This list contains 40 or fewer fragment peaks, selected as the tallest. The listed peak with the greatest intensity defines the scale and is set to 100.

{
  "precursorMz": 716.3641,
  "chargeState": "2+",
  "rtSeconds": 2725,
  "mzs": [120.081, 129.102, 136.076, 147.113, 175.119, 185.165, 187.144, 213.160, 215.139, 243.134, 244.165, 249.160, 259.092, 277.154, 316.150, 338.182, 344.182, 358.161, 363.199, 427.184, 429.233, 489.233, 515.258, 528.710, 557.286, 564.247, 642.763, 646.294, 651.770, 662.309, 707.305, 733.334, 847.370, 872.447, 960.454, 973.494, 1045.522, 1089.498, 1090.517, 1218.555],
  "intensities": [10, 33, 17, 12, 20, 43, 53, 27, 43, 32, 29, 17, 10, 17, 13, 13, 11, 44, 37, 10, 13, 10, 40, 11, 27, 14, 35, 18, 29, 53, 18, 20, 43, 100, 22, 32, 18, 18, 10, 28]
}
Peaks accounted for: y1 175.119, y5 557.286, y10 1090.517, b2 213.160, a2 185.165, immonium Y 136.076
Proposed peptide: LVEYVVGDGPNNR
P(correct): 90%
Runners-up: nothing close
Calculated monoisotopic mass: 1430.7154 Da | Precursor mass error: -1.2 ppm | Source protein: Endoplasmic reticulum junction formation protein lunapark (100123913, A0A7M7H5I9) | Protein's organism: Nasonia vitripennis | Measured neutral mass: 1430.714 Da
Looks chimeric with: TLEELNSMPNER (2+, m/z 716.84): b2 215.139, b3 344.182, y4 515.258, y5 646.294, y6 733.334, y7 847.370, y8 960.454, y9 1089.498

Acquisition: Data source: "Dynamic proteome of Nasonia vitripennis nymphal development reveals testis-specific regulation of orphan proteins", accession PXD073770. The analysed material came from Nasonia vitripennis. Digest: trypsin. The measurements were made on Q Exactive HF.